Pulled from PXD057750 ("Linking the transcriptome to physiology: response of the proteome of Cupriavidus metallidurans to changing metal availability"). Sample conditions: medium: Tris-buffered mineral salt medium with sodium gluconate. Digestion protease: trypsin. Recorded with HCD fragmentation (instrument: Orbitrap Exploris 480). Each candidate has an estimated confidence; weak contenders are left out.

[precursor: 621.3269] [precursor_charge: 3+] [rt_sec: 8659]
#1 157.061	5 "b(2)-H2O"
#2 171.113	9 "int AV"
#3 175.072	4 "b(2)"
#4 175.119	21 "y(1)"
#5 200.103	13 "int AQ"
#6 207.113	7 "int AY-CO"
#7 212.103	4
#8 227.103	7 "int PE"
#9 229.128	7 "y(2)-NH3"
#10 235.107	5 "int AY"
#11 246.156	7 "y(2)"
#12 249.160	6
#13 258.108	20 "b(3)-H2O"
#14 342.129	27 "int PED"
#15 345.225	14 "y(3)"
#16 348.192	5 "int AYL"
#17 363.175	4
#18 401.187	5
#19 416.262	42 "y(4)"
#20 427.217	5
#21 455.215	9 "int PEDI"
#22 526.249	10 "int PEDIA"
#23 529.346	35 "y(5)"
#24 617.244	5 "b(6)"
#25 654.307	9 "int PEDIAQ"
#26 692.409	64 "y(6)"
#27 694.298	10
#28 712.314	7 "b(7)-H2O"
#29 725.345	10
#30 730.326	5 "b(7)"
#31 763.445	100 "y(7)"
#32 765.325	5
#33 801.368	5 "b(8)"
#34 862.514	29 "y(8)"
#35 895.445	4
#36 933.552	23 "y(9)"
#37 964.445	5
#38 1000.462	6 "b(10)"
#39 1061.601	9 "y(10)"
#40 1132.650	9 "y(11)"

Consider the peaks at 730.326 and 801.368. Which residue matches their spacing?
The gap equals 71.042 and corresponds to alanine (A), which has a residue mass of 71.037.

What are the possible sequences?
SSTPEDIAQAVAYLAVAR
Conf.: 99%
Close rivals: none found

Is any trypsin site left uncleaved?
No missed cleavages.